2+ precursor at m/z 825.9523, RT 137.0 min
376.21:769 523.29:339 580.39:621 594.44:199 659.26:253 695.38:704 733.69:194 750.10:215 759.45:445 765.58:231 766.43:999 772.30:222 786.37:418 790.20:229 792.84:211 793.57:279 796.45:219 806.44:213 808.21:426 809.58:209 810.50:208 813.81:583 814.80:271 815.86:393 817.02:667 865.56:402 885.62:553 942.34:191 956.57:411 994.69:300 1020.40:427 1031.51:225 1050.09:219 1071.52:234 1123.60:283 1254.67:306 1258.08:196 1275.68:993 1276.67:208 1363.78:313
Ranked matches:
1. IIGIMEEVADGFK[TMT6plex] (prob. 0.99)
Mods: a TMT 6/10/11-plex tag on K13 | Share of listed intensity explained: 56% | Backbone bonds with an ion: 9 of 12 | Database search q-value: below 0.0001 | Taxon: Homo sapiens | Observed mass: 1649.890 Da | Residues the ladder does not order: I1-I4
Assignments: [(376.21, "y1"), (523.29, "y2"), (580.39, "y3"), (695.38, "y4"), (766.43, "y5"), (865.56, "y6"), (994.69, "y7"), (1123.60, "y8"), (1254.67, "y9"), (786.37, "b7"), (885.62, "b8"), (956.57, "b9"), (1071.52, "b10"), (1275.68, "b12"), (817.02, "p-H2O^2"), (1276.67, "b12 isotope")]

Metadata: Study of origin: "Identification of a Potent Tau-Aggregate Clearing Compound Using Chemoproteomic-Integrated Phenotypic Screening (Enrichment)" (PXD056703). Material from Homo sapiens was analysed. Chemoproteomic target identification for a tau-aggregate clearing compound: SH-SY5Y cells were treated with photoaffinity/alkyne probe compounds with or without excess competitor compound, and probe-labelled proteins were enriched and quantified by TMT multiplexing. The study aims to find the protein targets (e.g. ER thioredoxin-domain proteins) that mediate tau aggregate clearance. Conditions of this sample: strain: SH-SY5Y; material: cell lysate; extract: streptavidin enrichment of probe-labelled proteins. Proteins were subjected to digestion with trypsin. The mass spectrometer used was Orbitrap Fusion Lumos, with CID as the fragmentation method. Expect fragment mass errors of up to 0.5 m/z.